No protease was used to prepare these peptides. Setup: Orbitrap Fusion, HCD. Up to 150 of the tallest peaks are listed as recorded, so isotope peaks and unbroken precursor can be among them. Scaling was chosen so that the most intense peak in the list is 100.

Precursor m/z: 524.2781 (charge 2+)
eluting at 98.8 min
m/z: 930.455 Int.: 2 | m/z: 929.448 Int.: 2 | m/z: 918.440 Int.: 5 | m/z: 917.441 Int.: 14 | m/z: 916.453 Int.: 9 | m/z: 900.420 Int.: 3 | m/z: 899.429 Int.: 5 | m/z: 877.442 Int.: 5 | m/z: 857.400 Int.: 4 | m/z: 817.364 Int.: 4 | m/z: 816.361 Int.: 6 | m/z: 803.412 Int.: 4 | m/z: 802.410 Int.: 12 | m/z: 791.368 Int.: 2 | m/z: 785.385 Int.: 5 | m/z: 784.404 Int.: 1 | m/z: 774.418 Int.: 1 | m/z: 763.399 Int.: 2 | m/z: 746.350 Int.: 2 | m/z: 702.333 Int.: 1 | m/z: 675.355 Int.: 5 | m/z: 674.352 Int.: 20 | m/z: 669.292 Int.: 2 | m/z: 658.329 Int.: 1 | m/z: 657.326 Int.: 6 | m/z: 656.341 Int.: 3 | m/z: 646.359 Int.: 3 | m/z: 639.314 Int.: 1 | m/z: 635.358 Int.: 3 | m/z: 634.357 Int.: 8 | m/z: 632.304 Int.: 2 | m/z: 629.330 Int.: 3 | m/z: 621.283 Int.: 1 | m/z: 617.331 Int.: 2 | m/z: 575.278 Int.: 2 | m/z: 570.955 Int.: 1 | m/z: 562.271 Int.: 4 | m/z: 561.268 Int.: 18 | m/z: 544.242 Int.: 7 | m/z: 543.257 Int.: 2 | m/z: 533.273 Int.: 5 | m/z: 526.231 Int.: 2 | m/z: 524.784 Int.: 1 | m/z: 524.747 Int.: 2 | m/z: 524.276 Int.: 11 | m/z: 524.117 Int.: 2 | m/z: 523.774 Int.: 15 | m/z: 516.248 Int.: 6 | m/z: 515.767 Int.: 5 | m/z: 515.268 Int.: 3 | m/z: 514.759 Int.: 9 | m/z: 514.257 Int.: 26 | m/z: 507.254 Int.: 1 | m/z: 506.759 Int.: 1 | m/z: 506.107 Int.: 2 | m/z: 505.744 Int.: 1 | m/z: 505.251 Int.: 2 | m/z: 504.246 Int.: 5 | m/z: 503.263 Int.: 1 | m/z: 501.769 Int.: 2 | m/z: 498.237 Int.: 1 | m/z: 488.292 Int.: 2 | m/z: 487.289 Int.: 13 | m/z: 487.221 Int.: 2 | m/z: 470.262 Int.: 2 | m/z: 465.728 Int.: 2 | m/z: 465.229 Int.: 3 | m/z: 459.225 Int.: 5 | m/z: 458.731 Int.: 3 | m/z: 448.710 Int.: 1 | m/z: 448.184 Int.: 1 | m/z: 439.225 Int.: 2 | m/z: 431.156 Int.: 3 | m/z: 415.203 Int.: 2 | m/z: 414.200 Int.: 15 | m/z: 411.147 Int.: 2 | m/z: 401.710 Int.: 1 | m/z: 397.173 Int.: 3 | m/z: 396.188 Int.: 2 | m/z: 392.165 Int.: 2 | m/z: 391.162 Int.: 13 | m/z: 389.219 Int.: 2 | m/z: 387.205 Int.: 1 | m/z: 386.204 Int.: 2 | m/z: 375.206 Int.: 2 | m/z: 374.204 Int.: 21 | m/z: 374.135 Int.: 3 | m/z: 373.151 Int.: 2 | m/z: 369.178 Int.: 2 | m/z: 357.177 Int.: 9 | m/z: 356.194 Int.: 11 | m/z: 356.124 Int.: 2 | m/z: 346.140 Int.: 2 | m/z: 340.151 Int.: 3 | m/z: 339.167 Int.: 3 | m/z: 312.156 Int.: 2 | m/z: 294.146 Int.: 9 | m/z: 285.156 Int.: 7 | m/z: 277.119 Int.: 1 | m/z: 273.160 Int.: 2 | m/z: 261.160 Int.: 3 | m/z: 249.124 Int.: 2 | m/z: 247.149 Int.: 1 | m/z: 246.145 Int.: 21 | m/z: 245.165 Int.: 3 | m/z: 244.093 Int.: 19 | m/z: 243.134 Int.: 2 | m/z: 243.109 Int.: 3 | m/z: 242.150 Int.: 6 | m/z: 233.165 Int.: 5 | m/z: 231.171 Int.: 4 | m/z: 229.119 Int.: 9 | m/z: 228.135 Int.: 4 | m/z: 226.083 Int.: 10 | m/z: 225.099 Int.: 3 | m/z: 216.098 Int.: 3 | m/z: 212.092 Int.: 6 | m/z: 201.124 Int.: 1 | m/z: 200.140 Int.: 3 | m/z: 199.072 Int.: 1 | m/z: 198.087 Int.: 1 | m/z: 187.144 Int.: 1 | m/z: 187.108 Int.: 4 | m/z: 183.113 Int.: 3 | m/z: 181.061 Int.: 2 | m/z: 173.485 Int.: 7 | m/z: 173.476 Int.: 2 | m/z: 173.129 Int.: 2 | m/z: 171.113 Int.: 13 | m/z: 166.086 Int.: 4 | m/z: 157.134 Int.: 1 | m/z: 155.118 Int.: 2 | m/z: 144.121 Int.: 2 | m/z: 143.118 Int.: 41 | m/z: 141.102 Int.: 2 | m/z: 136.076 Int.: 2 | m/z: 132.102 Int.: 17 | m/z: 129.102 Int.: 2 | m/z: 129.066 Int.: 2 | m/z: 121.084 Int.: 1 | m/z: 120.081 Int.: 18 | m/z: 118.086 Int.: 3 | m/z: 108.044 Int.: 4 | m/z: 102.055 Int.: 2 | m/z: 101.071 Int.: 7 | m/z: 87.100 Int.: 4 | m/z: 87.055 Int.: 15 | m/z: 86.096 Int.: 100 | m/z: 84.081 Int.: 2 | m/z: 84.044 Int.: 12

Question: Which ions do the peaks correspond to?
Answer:
y1 +L: 132.102
y2 +N: 246.145
y3 +Q: 374.204
y4 +I: 487.289
y5 +F: 634.357
y6 +E: 763.399
y7 +N: 877.442
b2 +GL: 171.113
b3 +N: 285.156
b4 +E: 414.200
b5 +F: 561.268
b6 +I: 674.352
b7 +Q: 802.410
b8 +N: 916.453
y2-H2O: 228.135
y2-NH3: 229.119
y3-H2O: 356.194
y3-NH3: 357.177
y4-NH3: 470.262
y5-NH3: 617.331
b4-H2O: 396.188
b4-NH3: 397.173
b5-H2O: 543.257
b5-NH3: 544.242
b6-H2O: 656.341
b6-NH3: 657.326
b7-H2O: 784.404
b7-NH3: 785.385
b8-NH3: 899.429
a2: 143.118
a4: 386.204
a5: 533.273
a6: 646.359
a7: 774.418
precursor-H2O++: 515.268
precursor++: 524.276
internal NE-CO: 216.098
internal NE-H2O: 226.083
internal FI-CO: 233.165
internal IQ: 242.150
internal QN: 243.109
internal NE: 244.093
internal EF-CO: 249.124
internal FI: 261.160
internal EF: 277.119
internal NEF-H2O: 373.151
internal FIQ: 389.219
internal NEF: 391.162
internal FIQN: 503.263
internal LNEF: 504.246
immonium E-H2O: 84.044
immonium L/I: 86.096
immonium N: 87.055
immonium Q: 101.071
immonium E: 102.055
immonium F: 120.081
immonium L/I 13C: 87.100
immonium F 13C: 121.084
a2 13C: 144.121
y2 13C: 247.149
y3 13C: 375.206
internal NEF 13C: 392.165
b4 13C: 415.203
y4 13C: 488.292
internal LNEF 13C: 505.251
b5 13C: 562.271
y5 13C: 635.358
b6-NH3 13C: 658.329
b6 13C: 675.355
b7 13C: 803.412

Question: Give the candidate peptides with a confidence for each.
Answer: GLNEFIQNL, confident, 99%

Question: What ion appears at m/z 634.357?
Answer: The peak at m/z 634.357 belongs to y5, i.e. the last 5 residues (FIQNL), charge 1+.

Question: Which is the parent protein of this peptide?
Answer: Serine/threonine-protein kinase Sgk3 (SGK3, Q96BR1), residues 93 to 101.